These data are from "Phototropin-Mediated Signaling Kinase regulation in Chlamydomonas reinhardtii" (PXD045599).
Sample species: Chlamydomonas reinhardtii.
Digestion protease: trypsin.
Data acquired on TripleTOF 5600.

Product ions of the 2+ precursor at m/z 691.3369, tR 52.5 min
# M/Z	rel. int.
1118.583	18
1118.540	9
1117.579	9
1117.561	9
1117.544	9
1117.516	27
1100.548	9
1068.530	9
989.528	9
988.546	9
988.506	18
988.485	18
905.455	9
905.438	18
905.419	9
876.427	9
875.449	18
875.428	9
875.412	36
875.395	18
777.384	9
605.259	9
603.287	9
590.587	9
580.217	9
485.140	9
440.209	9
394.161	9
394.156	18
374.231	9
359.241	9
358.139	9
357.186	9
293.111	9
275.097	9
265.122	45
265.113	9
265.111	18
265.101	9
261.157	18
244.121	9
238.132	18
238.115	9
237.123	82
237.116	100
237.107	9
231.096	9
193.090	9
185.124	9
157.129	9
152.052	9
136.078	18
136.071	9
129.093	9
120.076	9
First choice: TYELNEEEINK (prob. 0.90)
Mods: none; Chemical formula: C59H92N14O24; Monoisotopic mass: 1380.6409 Da; Precursor mass error: +13.3 ppm; Protein match: Uncharacterized protein (CHLRE_12g493950v5, A8JDP6); Position in protein: 85-95; Stretches of unproven order: T1-Y2, N5-I9, N10-K11
Peaks accounted for:
| m/z | ion |
|---|---|
| 136.078 | imm. Y |
| 237.123 | a2 |
| 261.157 | y2 |
| 265.122 | b2 |
| 394.161 | b3 |
| 603.287 | b5-18 |
| 875.412 | y7 |
| 988.485 | y8 |
| 1117.544 | y9 |
| 1118.540 | y9 iso1 |